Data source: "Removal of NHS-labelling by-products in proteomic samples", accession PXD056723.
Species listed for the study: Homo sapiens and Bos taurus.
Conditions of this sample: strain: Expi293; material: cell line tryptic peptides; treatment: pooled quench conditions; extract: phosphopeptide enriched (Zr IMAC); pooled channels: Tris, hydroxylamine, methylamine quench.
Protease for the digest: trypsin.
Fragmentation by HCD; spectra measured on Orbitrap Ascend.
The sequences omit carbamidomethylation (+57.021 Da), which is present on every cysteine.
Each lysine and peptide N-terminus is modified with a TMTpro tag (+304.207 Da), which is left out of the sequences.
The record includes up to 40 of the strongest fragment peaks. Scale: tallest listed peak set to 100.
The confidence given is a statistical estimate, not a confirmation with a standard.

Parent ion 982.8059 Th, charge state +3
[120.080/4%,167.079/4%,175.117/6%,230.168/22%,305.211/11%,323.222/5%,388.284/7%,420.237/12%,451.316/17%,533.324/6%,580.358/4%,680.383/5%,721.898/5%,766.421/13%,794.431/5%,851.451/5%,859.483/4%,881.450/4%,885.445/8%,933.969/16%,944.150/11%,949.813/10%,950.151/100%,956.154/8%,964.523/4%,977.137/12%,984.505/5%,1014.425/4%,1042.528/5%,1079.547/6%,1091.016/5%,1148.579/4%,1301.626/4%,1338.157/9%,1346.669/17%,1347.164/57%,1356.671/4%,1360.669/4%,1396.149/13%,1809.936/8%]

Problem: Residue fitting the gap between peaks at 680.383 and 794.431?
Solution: Here the gap is 114.048, a match for asparagine (N) with its residue mass of 114.043.

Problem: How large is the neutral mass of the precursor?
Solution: 2945.396 Da, where the mass equals 3 times (m/z − 1.00728).

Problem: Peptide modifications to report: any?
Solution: The answer is yes: phosphorylation on S8.

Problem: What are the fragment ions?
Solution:
120.08	imm(F)
305.21	cleaved tag
420.24	b1
451.32	y1
533.32	b2
580.36	y2
680.38	b3
721.90	y7++
766.42	y4
794.43	b4
851.45	b5
881.45	y5
885.45	y10-H3PO4++
950.15	p-H3PO4+++
977.14	p-NH3+++
984.51	b12-H3PO4++
1091.02	b13++
1148.58	b8-H3PO4

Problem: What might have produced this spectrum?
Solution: DLFNGLDS(ph)EEEKDGEEK
Probability: 99%

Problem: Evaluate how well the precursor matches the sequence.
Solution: A theoretical m/z of 982.8194 puts the error at -13.8 ppm.